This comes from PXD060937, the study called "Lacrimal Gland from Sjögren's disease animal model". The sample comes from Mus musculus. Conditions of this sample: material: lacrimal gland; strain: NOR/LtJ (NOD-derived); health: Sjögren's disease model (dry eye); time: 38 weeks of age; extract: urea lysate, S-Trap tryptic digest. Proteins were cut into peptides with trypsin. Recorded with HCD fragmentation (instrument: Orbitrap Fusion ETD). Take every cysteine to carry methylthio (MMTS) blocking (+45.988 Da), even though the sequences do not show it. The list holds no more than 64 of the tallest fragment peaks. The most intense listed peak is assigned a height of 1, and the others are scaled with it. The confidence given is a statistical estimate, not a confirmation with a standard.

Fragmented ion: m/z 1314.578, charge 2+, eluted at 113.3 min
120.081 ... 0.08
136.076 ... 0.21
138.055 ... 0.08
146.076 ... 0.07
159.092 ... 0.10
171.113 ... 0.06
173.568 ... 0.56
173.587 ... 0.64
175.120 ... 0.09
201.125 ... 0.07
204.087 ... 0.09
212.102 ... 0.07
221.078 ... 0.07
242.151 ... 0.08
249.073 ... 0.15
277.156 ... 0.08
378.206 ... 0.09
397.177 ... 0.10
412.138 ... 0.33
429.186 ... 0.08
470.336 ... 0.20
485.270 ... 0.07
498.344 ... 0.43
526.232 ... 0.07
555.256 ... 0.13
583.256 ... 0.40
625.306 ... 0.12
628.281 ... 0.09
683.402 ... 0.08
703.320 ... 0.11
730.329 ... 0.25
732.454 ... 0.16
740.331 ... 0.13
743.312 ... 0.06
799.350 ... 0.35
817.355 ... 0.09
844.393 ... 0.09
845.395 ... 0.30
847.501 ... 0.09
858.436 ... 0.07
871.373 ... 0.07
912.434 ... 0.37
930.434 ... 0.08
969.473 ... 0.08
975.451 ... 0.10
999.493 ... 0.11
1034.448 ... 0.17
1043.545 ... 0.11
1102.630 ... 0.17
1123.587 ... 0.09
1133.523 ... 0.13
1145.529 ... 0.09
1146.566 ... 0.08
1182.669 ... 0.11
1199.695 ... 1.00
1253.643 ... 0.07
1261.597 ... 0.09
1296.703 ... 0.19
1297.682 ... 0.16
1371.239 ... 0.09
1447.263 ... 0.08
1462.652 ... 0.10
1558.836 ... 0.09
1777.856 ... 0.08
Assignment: CVYITPMEALAEQVYMDWYEK, fairly high, 90%
Elemental formula: C119H174N24O35S4
Calculated mass: 2627.1456 Da
Share of listed intensity explained: 15%
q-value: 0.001
From protein: U5 small nuclear ribonucleoprotein 200 kDa helicase (Snrnp200, Q6P4T2)
Protein positions: 1376-1396
Organism: Mus musculus
Assigned peaks:
mz,ion
625.306,y4
740.331,y5
871.373,y6
1034.448,y7
1133.523,y8
249.073,b2
412.138,b3
221.078,a2
136.076,imm. Y
159.092,imm. W